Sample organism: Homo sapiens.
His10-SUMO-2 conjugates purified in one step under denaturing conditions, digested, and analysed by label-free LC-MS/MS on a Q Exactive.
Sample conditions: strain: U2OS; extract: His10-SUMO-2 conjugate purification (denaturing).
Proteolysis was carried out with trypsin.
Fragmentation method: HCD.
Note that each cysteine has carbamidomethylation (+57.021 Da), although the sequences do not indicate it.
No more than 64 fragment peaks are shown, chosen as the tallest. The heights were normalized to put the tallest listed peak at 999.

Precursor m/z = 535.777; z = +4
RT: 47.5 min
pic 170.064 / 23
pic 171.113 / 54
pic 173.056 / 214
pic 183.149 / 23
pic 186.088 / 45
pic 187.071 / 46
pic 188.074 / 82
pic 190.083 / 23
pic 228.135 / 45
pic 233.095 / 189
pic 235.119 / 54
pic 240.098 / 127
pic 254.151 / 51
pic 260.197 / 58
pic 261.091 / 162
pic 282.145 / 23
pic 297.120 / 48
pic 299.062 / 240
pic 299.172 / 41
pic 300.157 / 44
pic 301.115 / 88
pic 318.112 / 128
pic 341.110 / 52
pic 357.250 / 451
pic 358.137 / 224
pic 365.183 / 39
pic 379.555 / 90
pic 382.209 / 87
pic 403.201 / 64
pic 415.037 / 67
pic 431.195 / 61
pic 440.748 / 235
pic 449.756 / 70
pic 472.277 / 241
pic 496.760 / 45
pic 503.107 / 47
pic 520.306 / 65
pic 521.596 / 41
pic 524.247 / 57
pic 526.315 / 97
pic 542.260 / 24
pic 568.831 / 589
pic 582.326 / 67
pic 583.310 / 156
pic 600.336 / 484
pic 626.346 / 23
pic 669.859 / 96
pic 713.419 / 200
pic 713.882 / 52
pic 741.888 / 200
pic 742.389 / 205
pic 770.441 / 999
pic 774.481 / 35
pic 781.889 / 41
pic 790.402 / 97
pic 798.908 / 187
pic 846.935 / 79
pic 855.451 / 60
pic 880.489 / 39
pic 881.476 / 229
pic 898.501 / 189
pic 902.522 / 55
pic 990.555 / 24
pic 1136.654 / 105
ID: MEGLLNGSSDPHQSRLASIK
Reliability: very strong, 99%
Elemental formula: C89H150N28O31S | Calculated mass: 2139.0743 Da | Observed mass: 2139.079 Da
Identified fragments:
a2 233.095
y2 260.197
b2 261.091
int EGL-H2O 282.145
int EGL 300.157
b3 318.112
y10^3 379.555
a4 403.201
b4 431.195
y9^2 520.306
y10^2 568.831
y11^2 626.346
y12^2 669.859
y14^2 741.888
y14^2+i 742.389
y7 774.481
y15-NH3^2 790.402
y15^2 798.908
y16-NH3^2 846.935
y16^2 855.451
y10 1136.654